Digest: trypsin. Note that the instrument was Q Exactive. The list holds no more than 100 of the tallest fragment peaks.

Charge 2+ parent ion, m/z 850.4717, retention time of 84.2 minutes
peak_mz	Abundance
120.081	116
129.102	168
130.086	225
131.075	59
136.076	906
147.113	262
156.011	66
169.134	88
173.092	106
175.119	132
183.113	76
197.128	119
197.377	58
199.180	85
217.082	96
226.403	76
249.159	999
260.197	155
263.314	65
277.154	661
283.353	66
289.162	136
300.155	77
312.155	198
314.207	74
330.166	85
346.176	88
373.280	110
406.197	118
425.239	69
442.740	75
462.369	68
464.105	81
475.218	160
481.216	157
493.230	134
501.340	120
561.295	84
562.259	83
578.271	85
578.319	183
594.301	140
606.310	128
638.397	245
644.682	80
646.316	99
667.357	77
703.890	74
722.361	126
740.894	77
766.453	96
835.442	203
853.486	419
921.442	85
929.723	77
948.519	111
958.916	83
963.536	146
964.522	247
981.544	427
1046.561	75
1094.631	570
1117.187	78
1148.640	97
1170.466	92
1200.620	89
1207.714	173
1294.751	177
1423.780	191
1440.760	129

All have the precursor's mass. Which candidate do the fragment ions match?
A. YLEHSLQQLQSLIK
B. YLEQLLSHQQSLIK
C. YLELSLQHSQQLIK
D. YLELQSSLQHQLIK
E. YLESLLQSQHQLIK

Answer: E (YLESLLQSQHQLIK). Matched b and y ions by option: 8 for A, 9 for B, 13 for C, 11 for D and 17 for E.

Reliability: 99%
Identified fragments:
129.10 → y1-H2O
130.09 → y1-NH3
136.08 → Y immonium
147.11 → y1
217.08 → internal ES
249.16 → a2
260.20 → y2
277.15 → b2
312.16 → internal LES-H2O
314.21 → internal SLL
330.17 → internal LES
373.28 → y3
406.20 → b3
475.22 → b4-H2O
481.22 → internal QSQH
493.23 → b4
501.34 → y4
578.32 → a5
606.31 → b5
638.40 → y5
703.89 → y12-NH3^2+
766.45 → y6
853.49 → y7
963.54 → y8-H2O
964.52 → y8-NH3
981.54 → y8
1094.63 → y9
1207.71 → y10
1294.75 → y11
1423.78 → y12
1440.76 → b12